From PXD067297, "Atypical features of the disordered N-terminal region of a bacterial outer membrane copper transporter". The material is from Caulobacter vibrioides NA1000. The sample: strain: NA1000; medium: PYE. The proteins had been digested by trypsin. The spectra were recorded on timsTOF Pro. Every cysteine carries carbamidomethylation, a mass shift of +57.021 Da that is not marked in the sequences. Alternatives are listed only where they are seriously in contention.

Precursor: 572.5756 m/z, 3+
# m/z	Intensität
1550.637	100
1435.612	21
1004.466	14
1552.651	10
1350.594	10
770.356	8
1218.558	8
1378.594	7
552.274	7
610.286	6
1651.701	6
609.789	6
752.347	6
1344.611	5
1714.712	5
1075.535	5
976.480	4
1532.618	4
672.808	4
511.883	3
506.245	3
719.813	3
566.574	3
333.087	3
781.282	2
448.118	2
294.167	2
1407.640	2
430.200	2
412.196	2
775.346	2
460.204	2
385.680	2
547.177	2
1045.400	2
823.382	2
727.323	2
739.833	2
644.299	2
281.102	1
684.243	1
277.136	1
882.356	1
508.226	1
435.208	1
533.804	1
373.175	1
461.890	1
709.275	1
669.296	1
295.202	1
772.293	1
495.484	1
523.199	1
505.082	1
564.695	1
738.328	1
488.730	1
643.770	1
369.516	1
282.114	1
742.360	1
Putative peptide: HRPDYTPHVDCGDF - secure
Mods: only the fixed ones; Monoisotopic mass: 1714.7158 Da; Error: -6.3 ppm; Bond coverage: 9 of 13; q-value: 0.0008; Protein match: Large ribosomal subunit protein uL13 (rplM, A0A0H3C7X8); Taxon: Caulobacter vibrioides; Cleavage: one end was not made by the enzyme; Residues the ladder does not order: H1-R2, P3-D4, Y5-T6, P7-H8
Ions assigned: b13 1550.637 | b12 1435.612 | b8 1004.466 | a11 1350.594 | b6 770.356 | b10 1218.558 | b11 1378.594 | b9++ 552.274 | b10++ iso1 610.286 | b10++ 609.789 | b6-H2O 752.347 | b13-H2O 1532.618 | b4 506.245 | parent-H2O+++ 566.574 | internal DCG 333.087 | b2 294.167 | b6++ 385.680 | a6 742.360